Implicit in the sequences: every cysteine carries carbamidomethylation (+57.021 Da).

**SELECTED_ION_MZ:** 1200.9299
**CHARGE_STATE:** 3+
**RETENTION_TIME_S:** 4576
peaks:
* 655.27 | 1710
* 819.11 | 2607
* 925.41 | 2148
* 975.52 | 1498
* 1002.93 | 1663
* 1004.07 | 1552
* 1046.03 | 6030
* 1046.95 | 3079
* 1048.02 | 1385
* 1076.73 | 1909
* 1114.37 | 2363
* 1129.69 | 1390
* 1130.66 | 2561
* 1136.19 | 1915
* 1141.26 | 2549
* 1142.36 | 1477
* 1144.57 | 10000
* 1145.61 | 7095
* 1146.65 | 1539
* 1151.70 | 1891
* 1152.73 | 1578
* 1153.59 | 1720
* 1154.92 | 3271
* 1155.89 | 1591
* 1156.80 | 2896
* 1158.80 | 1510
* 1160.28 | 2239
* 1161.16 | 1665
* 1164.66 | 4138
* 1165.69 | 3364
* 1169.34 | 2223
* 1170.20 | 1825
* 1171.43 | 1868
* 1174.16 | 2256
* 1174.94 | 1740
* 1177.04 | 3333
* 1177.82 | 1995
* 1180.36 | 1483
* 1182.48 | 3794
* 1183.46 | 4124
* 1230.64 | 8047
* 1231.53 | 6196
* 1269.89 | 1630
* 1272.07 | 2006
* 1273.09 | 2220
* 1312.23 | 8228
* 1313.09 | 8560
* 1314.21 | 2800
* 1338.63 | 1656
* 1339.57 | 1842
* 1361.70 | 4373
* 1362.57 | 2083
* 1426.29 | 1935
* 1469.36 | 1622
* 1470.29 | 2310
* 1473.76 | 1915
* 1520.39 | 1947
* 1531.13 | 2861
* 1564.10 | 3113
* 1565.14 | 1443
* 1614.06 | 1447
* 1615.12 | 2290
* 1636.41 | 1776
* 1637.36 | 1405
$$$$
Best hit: FLLTSTSEVYGDPLQHPQPESYWGNVNPIGVR
Est. probability: 0.90
Lower-ranked matches: -
Elemental formula: C164H242N42O50
Monoisotopic mass: 3599.7685 Da
Explained intensity: 31%
Bonds covered: 13 of 31
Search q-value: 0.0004
Stretches of unproven order: F1-L2, T6-S7, E8-V9, G11-D12, P13-Q15, H16-E20, S21-W23, G24-V26, P28-R32
Assignments:
y20^2	1144.57
y23^2	1312.23
y22^2	1230.64
y12	1361.70
y28^2	1564.10
b27^2	1531.13
y30^3	1114.37
y9	925.41
y12 M+1	1362.57
y27^2	1520.39
y25^2	1426.29
b26^2 or y13-NH3	1473.76
y29^3	1076.73
y6	655.27
b23^2	1338.63
y17^2	975.52

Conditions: The proteins underwent trypsin digestion. Spectra were acquired by CID fragmentation. Fragment tolerance: 0.5 m/z.